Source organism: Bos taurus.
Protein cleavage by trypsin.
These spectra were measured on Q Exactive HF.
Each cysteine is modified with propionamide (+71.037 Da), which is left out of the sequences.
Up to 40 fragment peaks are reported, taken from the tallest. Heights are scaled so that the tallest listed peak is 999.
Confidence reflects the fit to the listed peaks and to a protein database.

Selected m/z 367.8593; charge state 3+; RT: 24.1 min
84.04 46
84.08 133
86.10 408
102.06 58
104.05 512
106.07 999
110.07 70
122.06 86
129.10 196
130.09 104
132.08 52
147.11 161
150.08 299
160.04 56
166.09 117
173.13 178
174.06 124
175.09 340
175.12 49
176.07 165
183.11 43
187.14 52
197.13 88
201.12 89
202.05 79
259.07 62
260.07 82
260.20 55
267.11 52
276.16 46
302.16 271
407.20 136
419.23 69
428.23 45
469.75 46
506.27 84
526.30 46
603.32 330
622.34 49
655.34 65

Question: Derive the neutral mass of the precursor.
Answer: Using (m/z − 1.00728) × 3, the mass is 1100.556 Da.

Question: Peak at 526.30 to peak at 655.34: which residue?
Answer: The gap equals 129.04 and corresponds to glutamate (E), which has a residue mass of 129.04.

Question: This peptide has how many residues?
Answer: 9 amino acid residues.

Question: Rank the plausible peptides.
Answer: {"VM[Oxidation]SIEHEIK": "99%"}

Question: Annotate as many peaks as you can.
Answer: y1 +K (147.11); y2 +I (260.20); y4 +HE (526.30); y5 +E (655.34); y7 2+ +SI (428.23); y1-H2O (129.10); y1-NH3 (130.09); y7-H2O 2+ (419.23); b2-CH4SO (183.11); Imm-E-H2O (84.04); Imm-K-NH3 (84.08); Imm-L/I (86.10); Imm-E (102.06); Imm-M (104.05); Imm-H (110.07)